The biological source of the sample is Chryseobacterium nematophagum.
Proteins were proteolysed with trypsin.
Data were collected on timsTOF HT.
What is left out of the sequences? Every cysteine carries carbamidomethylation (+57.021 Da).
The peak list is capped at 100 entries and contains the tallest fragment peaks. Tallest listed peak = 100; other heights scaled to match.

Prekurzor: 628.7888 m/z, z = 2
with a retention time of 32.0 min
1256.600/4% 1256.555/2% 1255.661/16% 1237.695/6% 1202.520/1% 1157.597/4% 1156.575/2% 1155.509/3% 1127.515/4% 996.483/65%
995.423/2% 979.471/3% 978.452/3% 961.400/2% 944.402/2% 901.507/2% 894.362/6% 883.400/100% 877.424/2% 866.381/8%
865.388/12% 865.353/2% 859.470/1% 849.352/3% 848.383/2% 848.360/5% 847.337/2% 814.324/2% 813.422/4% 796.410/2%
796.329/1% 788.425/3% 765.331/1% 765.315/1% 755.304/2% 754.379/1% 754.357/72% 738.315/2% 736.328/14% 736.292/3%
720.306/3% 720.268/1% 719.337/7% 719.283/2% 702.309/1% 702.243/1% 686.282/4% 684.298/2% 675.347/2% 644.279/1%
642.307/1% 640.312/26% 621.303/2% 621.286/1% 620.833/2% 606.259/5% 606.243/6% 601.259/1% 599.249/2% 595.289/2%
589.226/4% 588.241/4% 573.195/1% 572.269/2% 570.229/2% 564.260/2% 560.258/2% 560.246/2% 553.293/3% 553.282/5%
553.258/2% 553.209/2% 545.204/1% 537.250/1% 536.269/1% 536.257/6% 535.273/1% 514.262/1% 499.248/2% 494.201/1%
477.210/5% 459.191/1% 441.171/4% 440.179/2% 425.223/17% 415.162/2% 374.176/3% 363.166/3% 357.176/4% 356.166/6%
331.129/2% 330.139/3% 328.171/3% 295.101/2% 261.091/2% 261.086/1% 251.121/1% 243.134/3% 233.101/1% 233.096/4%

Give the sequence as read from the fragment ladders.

For precursor m/z 628.7888 and charge 2+: neutral mass 1255.563 Da.

y series, reading in from the C-terminus, initial value water plus a proton (19.018):
y? 425.223: +406.205 = a gap, left open
y? 553.282: +128.059 = Q
y? 640.312: +87.030 = S
y? 754.357: +114.045 = N
y? 883.400: +129.043 = E
y? 996.483: +113.083 = L/I
y? 1127.515: +131.032 = M
Gap from the last y ion to MH+: 129.06 = E

With a proton (1.007) as the starting point, the b ladder from the N-terminus reads:
b2 261.091: +260.084 = a gap that fits E + M (order open)
b3 374.176: +113.085 = L/I

Result: EMLENSQ{406.205}, incomplete where a mass is shown. Leu and Ile weigh the same, so both are written L.

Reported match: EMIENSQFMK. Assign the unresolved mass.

The gap of 406.205 is FMK, calculated 406.204.
Its calculated mass is 1255.558 Da, and the precursor gives 1255.563.

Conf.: 0.99
Fragment annotation:
233.096	a2
243.134	internal IE
261.091	b2
330.139	internal NSQ
356.166	b3-H2O
357.176	internal IEN
363.166	internal SQF
374.176	b3
425.223	y3
477.210	internal NSQF
535.273	y4-H2O
536.257	y4-NH3
553.282	y4
599.249	b5-H2O
640.312	y5
686.282	b6-H2O
754.357	y6
865.388	y7-H2O
866.381	y7-NH3
883.400	y7
996.483	y8
1127.515	y9